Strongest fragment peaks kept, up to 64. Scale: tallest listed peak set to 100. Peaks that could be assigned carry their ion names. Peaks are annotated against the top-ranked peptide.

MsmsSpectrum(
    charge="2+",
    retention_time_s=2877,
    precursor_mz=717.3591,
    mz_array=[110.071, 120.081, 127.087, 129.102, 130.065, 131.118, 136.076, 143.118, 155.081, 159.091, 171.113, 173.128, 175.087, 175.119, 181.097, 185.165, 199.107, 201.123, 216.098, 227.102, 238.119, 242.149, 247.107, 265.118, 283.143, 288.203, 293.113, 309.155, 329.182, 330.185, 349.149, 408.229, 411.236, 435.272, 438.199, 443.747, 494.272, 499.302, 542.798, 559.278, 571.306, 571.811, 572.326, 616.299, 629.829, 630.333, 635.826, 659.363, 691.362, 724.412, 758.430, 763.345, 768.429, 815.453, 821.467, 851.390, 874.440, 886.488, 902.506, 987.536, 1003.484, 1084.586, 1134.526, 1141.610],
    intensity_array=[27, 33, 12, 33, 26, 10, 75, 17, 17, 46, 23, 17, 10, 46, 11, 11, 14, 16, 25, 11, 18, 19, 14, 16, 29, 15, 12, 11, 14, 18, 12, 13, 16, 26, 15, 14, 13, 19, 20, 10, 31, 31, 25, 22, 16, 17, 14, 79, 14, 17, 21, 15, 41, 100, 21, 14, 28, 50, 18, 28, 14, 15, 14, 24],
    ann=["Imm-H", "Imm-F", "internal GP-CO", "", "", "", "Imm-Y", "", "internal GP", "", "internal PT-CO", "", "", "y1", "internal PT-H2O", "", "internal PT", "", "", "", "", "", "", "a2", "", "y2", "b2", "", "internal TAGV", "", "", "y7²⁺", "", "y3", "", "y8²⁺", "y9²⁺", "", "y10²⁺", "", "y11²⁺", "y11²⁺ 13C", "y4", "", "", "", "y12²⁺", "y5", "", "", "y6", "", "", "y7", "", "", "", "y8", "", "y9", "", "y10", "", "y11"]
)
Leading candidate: YEGPTAGVSHFLR
Certainty: 99%
Also possible: none in contention
Mods: none
Formula: C65H96N18O19
Monoisotopic mass: 1432.7099 Da
Explained intensity: 56%
Measured neutral mass: 1432.704 Da
Residues whose order the peaks leave open: none

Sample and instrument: The origin of the sample is Homo sapiens. MS2 fragmentation method: HCD.